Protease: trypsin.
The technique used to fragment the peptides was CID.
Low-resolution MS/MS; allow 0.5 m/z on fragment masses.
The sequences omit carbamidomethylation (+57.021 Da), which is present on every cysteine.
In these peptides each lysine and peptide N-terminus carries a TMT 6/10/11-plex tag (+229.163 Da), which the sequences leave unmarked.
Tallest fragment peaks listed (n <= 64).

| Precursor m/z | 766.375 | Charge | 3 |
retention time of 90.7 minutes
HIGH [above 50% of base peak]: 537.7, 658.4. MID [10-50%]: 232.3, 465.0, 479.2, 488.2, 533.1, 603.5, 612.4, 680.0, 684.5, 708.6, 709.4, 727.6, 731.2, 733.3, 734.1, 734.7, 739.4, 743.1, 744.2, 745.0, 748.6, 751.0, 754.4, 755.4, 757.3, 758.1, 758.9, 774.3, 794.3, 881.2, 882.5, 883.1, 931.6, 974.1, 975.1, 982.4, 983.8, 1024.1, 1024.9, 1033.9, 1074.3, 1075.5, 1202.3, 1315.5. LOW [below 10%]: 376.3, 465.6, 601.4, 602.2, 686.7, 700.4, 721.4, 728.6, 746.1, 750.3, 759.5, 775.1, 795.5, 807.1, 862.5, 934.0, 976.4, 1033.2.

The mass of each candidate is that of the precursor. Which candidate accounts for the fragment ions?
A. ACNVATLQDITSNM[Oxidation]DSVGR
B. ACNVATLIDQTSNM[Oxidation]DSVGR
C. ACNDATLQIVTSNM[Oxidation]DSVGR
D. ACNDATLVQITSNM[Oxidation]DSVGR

ACNDATLVQITSNM[Oxidation]DSVGR, candidate D. Ion types: b and y; matched: 9 for A, 8 for B, 9 for C and 12 for D.

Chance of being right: 0.99
Interpreted peaks: {"y5": 533.1, "y6": 680.0, "y7": 794.3, "y8": 881.2, "y9": 982.4, "y11++": 612.4, "b8": 1074.3, "b9++": 602.2, "b10": 1315.5, "b10++": 658.4, "b11++": 708.6, "b14++": 883.1, "b16++": 983.8, "b17++": 1033.9, "b5-NH3": 744.2, "b5-H2O or b12-H2O++": 743.1, "b8 M+1": 1075.5}